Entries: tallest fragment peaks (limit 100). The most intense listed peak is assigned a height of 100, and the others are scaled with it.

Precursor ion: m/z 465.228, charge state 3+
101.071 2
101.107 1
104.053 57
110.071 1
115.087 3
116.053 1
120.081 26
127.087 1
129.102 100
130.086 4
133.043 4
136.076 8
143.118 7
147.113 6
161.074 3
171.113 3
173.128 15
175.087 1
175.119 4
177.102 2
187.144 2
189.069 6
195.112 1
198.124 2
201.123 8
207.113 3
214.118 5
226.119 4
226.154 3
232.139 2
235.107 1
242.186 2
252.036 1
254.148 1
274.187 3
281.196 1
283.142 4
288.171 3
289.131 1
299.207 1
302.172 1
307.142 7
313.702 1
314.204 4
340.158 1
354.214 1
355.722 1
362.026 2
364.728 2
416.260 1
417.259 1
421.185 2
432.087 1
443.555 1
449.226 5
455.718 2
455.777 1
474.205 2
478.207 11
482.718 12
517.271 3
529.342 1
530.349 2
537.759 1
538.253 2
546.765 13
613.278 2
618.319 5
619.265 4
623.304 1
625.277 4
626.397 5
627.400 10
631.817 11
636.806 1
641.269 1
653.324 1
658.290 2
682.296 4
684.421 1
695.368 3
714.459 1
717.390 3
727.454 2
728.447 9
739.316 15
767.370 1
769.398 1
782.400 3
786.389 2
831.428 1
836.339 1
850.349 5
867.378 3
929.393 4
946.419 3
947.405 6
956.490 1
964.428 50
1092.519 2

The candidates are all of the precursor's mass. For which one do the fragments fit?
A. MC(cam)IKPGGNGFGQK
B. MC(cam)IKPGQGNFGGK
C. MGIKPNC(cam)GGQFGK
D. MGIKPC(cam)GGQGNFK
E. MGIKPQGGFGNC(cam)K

E = MGIKPQGGFGNC(cam)K.

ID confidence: 99%
Identified fragments: 101.071 imm Q, 101.107 imm K, 104.053 imm M, 120.081 imm F, 129.102 y1-H2O, 130.086 y1-NH3, 133.043 imm C(cam), 143.118 int GI-CO, 147.113 y1, 161.074 a2, 171.113 int GI, 189.069 b2, 198.124 int PQ-CO, 207.113 b4-NH3 2+, 226.119 int PQ, 226.154 int KP, 242.186 int IK, 283.142 int PQG, 289.131 y2-H2O, 299.207 int GIK, 307.142 y2, 340.158 int PQGG, 354.214 int KPQ, 421.185 y3, 474.205 y9-NH3 2+, 478.207 y4, 482.718 y9 2+, 538.253 y10-NH3 2+, 546.765 y10 2+, 623.304 y12-NH3 2+, 625.277 y5, 631.817 y12 2+, 682.296 y6, 739.316 y7, 769.398 b8, 850.349 y8-NH3, 867.378 y8, 947.405 y9-NH3, 964.428 y9, 1092.519 y10